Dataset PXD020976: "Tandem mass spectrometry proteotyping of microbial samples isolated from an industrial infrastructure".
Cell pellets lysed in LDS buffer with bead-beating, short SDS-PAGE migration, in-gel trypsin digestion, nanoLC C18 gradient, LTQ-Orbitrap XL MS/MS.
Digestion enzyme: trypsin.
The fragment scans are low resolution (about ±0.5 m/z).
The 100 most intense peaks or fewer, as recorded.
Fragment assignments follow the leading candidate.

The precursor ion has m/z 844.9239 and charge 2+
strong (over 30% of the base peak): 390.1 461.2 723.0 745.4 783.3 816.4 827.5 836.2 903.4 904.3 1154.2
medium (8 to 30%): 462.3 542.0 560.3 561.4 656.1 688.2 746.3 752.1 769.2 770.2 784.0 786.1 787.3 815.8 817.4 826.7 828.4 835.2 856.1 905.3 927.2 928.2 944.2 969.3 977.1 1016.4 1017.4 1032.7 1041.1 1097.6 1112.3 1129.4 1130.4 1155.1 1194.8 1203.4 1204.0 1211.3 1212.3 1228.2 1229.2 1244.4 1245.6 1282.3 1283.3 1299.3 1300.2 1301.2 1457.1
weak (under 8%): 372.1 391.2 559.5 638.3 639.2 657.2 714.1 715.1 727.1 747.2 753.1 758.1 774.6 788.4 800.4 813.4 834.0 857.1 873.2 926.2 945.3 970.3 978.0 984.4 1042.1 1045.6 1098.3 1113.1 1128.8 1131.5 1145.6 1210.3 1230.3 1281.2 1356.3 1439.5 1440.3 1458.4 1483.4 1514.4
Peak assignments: 390.1 y4 | 461.2 y5 +A | 560.3 y6 +V | 688.2 y7 +Q | 745.4 y8 +G | 816.4 y9 +A | 903.4 y10 +S | 1016.4 y11 +L | 1130.4 y12 +N | 1244.4 y13 +N | 723.0 y15²⁺ +AE | 786.1 b7 | 873.2 b8 +S | 944.2 b9 +A | 1129.4 b11 +GQ | 372.1 y4-H2O | 542.0 b5-NH3 | 656.1 b6-NH3 | 769.2 b7-NH3 | 984.4 b10-NH3 | 1439.5 b15-H2O | 836.2 precursor-H2O²⁺ | 391.2 y4 iso1 | 462.3 y5 iso1 | 561.4 y6 iso1 | 657.2 b6-NH3 iso1 | 746.3 y8 iso1 | 770.2 b7-NH3 iso1 | 817.4 y9 iso1 | 904.3 y10 iso1 | 945.3 b9 iso1 | 1017.4 y11 iso1 | 1131.5 y12 iso1 | 1245.6 y13 iso1
Best match: LMAENNLSAGQVAGTGR (very strong, 99%)
Elemental formula: C68H117N23O25S | Precursor mass error: +1.2 ppm | Backbone bonds with an ion: 11 of 16 | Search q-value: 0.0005 | Precursor neutral mass: 1687.833 Da | Residues whose order the peaks leave open: L1-M2, A3-E4, G14-R17